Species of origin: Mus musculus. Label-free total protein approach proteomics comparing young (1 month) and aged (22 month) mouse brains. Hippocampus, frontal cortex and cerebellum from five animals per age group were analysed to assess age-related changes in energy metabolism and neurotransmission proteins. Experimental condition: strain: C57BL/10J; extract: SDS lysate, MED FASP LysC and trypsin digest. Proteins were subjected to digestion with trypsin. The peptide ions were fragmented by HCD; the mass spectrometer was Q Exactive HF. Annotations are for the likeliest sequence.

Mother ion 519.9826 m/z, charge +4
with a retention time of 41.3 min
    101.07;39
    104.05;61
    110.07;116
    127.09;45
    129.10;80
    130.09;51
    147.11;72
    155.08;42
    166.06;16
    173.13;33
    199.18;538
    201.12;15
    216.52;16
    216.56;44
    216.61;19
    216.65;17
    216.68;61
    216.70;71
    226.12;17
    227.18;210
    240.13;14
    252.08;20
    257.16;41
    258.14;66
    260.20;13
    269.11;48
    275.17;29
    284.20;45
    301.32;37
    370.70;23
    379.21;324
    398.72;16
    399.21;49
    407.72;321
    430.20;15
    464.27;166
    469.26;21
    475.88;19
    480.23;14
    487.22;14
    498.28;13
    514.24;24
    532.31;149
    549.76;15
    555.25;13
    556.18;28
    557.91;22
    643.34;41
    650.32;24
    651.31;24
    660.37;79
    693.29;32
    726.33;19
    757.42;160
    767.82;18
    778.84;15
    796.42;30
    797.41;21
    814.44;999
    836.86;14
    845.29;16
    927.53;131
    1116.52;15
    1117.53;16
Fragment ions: 147.11 [y1+ +K]; 275.17 [y2+ +Q]; 693.29 [y6+]; 487.22 [y17++++]; 269.11 [b2+ +MH]; 430.20 [b7++]; 1116.52 [b10+ +VSA]; 778.84 [b14++]; 129.10 [y1-H2O+]; 130.09 [y1-NH3+]; 257.16 [y2-H2O+]; 258.14 [y2-NH3+]; 514.24 [b9-H2O++]; 549.76 [b10-H2O++]; 101.07 [immonium Q]; 104.05 [immonium M]; 110.07 [immonium H]; 1117.53 [b10+ isotope]
Call: MHARDFTVSAMHGDMDQK (highly likely, 90%)
PTMs: none
Chemical formula: C85H133N27O28S3
Calculated monoisotopic mass: 2075.8975 Da
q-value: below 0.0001
Protein's organism: Mus musculus
Likely interfering peptide: ILGPQGNTIK [z=2] - 227.18 [b2+]; 260.20 [y2+]; 284.20 [b3+]; 532.31 [y5+]; 660.37 [y6+]; 757.42 [y7+]; 814.44 [y8+]; 927.53 [y9+]